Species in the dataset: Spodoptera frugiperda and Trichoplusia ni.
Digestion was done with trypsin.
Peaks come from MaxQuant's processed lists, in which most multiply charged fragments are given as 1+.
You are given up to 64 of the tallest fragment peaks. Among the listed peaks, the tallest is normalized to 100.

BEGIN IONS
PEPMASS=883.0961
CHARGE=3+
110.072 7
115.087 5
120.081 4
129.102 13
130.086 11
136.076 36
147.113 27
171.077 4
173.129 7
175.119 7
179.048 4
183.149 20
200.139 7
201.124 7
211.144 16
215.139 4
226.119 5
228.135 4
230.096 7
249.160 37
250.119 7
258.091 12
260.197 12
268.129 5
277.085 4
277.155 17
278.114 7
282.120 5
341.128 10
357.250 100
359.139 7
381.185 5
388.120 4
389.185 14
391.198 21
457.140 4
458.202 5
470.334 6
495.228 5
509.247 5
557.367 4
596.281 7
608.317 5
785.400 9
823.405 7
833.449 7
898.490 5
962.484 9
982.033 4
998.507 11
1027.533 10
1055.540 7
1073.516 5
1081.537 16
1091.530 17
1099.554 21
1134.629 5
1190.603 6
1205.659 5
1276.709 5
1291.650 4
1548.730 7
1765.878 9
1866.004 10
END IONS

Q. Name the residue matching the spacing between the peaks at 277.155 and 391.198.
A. The difference is 114.043, which corresponds to asparagine (N), residue mass 114.043.

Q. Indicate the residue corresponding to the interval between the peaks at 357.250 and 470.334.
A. gap=113.084; residue=leucine or isoleucine (L/I); residue mass=113.084

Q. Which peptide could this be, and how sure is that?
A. LYNISGHVNTPC[Carbamidomethyl]TVEEEM[Oxidation]SIPLK
Match confidence: near certain

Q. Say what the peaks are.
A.
110.072	H immonium
129.102	y1-H2O
130.086	y1-NH3
136.076	Y immonium
147.113	y1
173.129	IS-CO internal
183.149	IP-CO internal
200.139	NI-CO internal
201.124	IS internal
211.144	IP internal
228.135	NI internal
230.096	PC[Carbamidomethyl]-CO internal
249.160	a2
250.119	YN-CO internal
258.091	PC[Carbamidomethyl] internal
260.197	y2
277.085	EM[Oxidation] internal
277.155	b2
278.114	YN internal
282.120	SGH internal
341.128	TPC[Carbamidomethyl]-H2O internal
357.250	y3
359.139	TPC[Carbamidomethyl] internal
391.198	b3
470.334	y4
557.367	y5
785.400	b7
833.449	y7
898.490	y8-CH4SO
962.484	y8
998.507	b9
1027.533	y9-CH4SO
1073.516	y9-H2O
1081.537	b10-H2O
1091.530	y9
1099.554	b10
1190.603	y10
1291.650	y11
1548.730	y13